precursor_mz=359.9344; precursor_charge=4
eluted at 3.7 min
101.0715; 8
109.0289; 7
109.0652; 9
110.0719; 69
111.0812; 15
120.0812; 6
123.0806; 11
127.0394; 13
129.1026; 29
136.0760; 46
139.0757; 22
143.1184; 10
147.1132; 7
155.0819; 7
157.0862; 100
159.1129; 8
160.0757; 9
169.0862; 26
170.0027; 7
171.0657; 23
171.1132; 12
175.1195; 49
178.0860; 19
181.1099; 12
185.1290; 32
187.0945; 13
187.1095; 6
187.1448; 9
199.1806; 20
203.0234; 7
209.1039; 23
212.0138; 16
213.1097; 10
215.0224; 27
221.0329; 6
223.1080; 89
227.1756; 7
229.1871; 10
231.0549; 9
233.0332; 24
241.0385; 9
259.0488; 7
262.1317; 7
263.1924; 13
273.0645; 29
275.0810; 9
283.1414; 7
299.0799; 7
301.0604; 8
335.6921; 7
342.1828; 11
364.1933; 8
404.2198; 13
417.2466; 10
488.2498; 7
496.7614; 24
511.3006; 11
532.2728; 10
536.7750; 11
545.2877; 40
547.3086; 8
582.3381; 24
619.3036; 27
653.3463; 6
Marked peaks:
ion	m/z
immonium Q	101.0715
immonium H	110.0719
immonium Y	136.0760
y1+	175.1195
a2+	223.1080
int(PGQ)	283.1414
y6++	335.6921
y7++	404.2198
y9-NH3++	488.2498
y9++	496.7614
y10-NH3++	536.7750
y10++	545.2877
y6-NH3+	653.3463
Peptide: SYPPGQHGQGRPR
Certainty: 90%
Other candidates: none
Modifications: none
Mass error: +1.1 ppm
Matched intensity: 33%
Backbone bonds with an ion: 5 of 12
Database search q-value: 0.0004
Protein match: Small ribosomal subunit protein uS4 (rpsD, A0A0K2G9P3)
Protein positions: 37-49
Taxon: Nitrospira moscoviensis
Precursor neutral mass: 1435.708 Da
Order not fixed by the main ion series: S1-P3, G5-Q6, G8-P12

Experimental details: Sample from Nitrospira moscoviensis. Recorded for this sample: strain: M-1; genome: NZ_CP011801.1; material: cells; medium: NOB mineral salts medium with nitrite; setting: membrane bioreactor, steady state; extract: membrane protein fraction (DDM solubilised). Proteolysis was carried out with trypsin. The instrument was Q Exactive.